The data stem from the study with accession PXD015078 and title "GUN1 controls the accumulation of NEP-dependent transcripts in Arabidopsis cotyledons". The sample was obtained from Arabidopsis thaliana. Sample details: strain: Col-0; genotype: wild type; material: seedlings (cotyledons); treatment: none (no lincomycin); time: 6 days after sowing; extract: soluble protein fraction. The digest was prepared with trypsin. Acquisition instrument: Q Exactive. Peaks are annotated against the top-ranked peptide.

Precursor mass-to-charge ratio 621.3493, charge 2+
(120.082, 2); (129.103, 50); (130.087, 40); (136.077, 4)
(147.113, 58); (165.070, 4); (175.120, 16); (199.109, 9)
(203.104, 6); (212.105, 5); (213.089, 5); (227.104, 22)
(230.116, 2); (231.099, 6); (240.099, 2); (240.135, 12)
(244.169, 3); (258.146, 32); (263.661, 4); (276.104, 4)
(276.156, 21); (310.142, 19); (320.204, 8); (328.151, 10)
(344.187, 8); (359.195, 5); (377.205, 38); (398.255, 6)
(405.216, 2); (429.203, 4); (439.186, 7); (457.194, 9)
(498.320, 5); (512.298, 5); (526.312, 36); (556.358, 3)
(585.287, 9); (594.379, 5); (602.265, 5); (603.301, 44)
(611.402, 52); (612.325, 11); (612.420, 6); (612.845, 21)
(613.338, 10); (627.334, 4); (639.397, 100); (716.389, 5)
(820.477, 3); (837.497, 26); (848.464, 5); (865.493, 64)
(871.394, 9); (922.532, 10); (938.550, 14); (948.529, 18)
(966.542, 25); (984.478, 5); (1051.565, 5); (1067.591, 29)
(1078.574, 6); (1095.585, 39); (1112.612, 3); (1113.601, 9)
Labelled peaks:
129.103	y1-H2O
130.087	y1-NH3
147.113	y1
199.109	int. PE-CO
203.104	int. ET-CO
213.089	int. ET-H2O
227.104	int. PE
231.099	int. ET
258.146	y2-H2O
276.156	y2
310.142	int. PET-H2O
320.204	b5(2+)
328.151	int. PET
359.195	y3-H2O
377.205	y3
398.255	b3
457.194	int. PETE
498.320	a4
526.312	b4
585.287	y5-H2O
603.301	y5
611.402	a5
639.397	b5
716.389	y6
837.497	a7
848.464	b7-NH3
865.493	b7
938.550	a8
948.529	b8-H2O
966.542	b8
1067.591	a9
1095.585	b9
Putative peptide: RLQQLPETEK
Est. probability: 0.99
PTMs: none
Elemental formula: C53H92N16O18
Calculated mass: 1240.6776 Da
Bonds covered: 6 of 9
Precursor neutral mass: 1240.684 Da